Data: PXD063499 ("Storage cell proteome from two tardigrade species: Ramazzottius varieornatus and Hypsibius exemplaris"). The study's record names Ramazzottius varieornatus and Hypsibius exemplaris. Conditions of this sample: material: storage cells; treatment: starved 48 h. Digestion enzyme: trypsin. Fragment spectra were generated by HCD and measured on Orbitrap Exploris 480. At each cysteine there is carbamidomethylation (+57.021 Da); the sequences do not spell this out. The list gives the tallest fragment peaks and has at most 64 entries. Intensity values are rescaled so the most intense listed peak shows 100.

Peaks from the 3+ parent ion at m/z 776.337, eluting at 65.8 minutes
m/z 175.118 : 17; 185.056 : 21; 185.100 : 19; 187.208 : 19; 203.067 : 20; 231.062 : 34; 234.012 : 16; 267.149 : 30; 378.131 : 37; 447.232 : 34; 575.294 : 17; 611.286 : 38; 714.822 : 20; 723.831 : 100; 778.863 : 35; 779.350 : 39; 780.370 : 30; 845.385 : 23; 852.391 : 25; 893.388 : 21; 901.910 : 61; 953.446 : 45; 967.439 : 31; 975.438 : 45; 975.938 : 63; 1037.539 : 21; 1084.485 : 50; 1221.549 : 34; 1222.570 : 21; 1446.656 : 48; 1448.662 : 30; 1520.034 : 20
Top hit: DDFFNNQPQHMTNYQTGNR
P(correct): 99%
Modifications: none
Chemical formula: C98H139N31O34S
Share of listed intensity explained: 70%
Bond coverage: 11 of 18
Species: Ramazzottius varieornatus
Observed mass: 2325.989 Da
Residues the ladder does not order: N5-Q7, P8-Q9, N13-Y14, T16-N18
Peaks accounted for:
- y1, 175.118
- a2, 203.067
- b2, 231.062
- b3, 378.131
- y4, 447.232
- y5, 575.294
- y12-H2O^2, 714.822
- y12^2, 723.831
- y13-H2O^2, 778.863
- y13-NH3^2, 779.350
- y7, 852.391
- y15-NH3^2, 893.388
- y15^2, 901.910
- y8, 953.446
- y16^2, 975.438
- y16^2 iso1, 975.938
- y9, 1084.485
- y10, 1221.549
- y12, 1446.656